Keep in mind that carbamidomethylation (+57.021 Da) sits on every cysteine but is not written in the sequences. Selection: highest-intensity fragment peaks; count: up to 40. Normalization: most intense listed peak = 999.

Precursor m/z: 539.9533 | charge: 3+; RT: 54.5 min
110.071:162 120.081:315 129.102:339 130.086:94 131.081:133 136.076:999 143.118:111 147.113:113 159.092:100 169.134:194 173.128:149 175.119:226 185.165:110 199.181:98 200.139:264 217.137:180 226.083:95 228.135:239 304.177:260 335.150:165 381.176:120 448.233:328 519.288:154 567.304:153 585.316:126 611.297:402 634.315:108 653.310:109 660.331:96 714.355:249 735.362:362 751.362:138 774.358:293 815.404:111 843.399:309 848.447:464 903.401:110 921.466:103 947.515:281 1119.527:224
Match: ENSINIVLTDSEKR (prob. 0.90)
Modifications: none; Molecular formula: C67H116N20O26; Monoisotopic mass: 1616.8370 Da; Precursor mass error: +0.7 ppm; Backbone bonds with an ion: 6 of 13; Observed mass: 1616.838 Da; Residues the ladder does not order: E1-I6, S11-K13
Fragment ions: 175.119 -> y1, 226.083 -> b2-H2O, 519.288 -> y4, 634.315 -> y5, 735.362 -> y6, 848.447 -> y7, 947.515 -> y8
Likely interfering peptide: RFPPSEEYYLCR/3 at m/z 539.59, with 304.177 -> b2, 335.150 -> y2, 448.233 -> y3, 585.316 -> b5, 611.297 -> y4, 714.355 -> b6, 774.358 -> y5, 843.399 -> b7, 903.401 -> y6

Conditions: The digestion used trypsin. Fragmentation by HCD; spectra measured on Orbitrap Exploris 480.